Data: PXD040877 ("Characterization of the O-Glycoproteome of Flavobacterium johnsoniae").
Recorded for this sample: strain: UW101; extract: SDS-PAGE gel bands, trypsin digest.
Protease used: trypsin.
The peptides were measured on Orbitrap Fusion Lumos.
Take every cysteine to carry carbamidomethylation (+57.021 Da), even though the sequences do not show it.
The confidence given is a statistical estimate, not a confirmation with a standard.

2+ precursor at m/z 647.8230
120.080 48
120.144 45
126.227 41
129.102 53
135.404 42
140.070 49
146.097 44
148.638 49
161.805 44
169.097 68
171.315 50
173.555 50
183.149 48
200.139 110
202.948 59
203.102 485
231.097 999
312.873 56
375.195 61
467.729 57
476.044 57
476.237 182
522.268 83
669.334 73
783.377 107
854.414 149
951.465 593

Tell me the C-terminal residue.
Lysine (K).

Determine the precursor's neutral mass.
The value is 1293.631 Da, the product of (m/z − 1.00728) and 2.

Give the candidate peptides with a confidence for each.
* TELPANFFGNGK (confidence 99%)

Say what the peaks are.
375.195 (y(4)); 522.268 (y(5)); 669.334 (y(6)); 783.377 (y(7)); 854.414 (y(8)); 951.465 (y(9)); 476.237 (y(9)++); 231.097 (b(2)); 129.102 (y(1)-H2O); 467.729 (y(9)-NH3++); 203.102 (a(2)); 169.097 (PA internal); 120.080 (imm. F)

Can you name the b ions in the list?
b2.